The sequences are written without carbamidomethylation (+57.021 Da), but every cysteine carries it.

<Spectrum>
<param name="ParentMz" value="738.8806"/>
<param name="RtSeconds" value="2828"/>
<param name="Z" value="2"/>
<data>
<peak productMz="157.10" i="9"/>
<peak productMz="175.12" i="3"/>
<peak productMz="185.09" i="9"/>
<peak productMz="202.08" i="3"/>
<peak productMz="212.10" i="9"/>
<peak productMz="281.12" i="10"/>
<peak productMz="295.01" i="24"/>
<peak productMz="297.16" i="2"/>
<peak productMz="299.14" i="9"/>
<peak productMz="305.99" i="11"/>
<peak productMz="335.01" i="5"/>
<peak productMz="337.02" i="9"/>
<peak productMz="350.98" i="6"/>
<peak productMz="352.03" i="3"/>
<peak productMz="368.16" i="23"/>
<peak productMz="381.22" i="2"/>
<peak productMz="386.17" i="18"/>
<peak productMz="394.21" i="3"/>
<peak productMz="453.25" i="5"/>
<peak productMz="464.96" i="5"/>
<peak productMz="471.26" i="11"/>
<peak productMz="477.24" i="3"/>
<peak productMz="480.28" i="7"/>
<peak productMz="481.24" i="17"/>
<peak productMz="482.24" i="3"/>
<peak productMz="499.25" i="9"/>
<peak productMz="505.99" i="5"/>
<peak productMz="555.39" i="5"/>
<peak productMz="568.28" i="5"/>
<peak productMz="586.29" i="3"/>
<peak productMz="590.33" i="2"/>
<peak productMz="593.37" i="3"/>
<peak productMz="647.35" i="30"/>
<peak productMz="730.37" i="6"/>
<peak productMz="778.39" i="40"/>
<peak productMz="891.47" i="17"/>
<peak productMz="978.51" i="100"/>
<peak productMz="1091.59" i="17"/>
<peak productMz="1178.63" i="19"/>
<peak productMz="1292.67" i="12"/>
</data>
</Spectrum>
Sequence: SPNSISIMGLNTSR
Assignment confidence: 99%
PTMs: none
Formula: C60H105N19O22S
Monoisotopic mass: 1475.7402 Da
Precursor mass error: +4.3 ppm
Bonds covered: 10 of 13
From protein: Melanoma-associated antigen E1 (MAGEE1, Q9HCI5)
Location: 467-480
Taxon: Homo sapiens
Measured neutral mass: 1475.747 Da
Order not shown by the fragments: S1-P2, N11-S13
Labelled peaks: 175.12 [y1], 477.24 [y4], 590.33 [y5], 647.35 [y6], 778.39 [y7], 891.47 [y8], 978.51 [y9], 1091.59 [y10], 1178.63 [y11], 1292.67 [y12], 185.09 [b2], 299.14 [b3], 386.17 [b4], 499.25 [b5], 586.29 [b6], 281.12 [b3-H2O], 368.16 [b4-H2O], 481.24 [b5-H2O], 568.28 [b6-H2O], 157.10 [a2], 471.26 [a5], 730.37 [precursor-NH3^2+], 202.08 [int NS], 212.10 [int PN]

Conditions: Biological source: Homo sapiens. Ion dissociation was performed by HCD.